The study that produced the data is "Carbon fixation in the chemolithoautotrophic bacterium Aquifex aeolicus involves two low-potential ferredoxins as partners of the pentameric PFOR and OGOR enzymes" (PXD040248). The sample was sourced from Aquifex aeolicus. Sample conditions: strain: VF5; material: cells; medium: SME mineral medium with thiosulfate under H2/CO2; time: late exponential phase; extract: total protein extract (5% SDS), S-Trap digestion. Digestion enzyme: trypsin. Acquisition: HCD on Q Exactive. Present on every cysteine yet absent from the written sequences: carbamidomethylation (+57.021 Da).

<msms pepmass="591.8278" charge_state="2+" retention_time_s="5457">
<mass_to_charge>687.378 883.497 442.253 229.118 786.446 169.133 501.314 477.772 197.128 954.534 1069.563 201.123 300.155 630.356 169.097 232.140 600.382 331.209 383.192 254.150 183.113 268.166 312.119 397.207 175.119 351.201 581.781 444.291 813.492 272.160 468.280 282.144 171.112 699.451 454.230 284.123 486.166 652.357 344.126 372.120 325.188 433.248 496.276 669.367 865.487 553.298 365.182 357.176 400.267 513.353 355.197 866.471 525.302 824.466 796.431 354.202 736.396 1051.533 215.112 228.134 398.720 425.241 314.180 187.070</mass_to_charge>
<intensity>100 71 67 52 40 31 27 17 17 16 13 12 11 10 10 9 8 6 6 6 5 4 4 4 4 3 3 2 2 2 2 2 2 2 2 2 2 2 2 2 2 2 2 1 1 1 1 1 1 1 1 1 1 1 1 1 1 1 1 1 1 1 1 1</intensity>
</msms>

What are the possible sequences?
1) LDAPVGEGLVGR - 0.99

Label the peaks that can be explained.
y1	175.12
y2	232.14
y3	331.21
y4	444.29
y5	501.31
y6	630.36
y7	687.38
y8	786.45
y9	883.50
y9 2+	442.25
y10	954.53
y10 2+	477.77
y11	1069.56
b2	229.12
b3	300.16
b4	397.21
b5	496.28
b6	553.30
y2-NH3	215.11
y3-NH3	314.18
y7-H2O	669.37
y9-H2O	865.49
y9-NH3	866.47
y9-H2O 2+	433.25
b3-H2O	282.14
a2	201.12
a3	272.16
a5	468.28
a6	525.30
int AP	169.10
int PV-CO	169.13
int GL	171.11
int DA	187.07
int PV	197.13
int PVG	254.15
int APV	268.17
int DAP	284.12
int APVG	325.19
int GEGL	357.18
int DAPV	383.19

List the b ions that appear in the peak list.
b2, b3, b4, b5 and b6.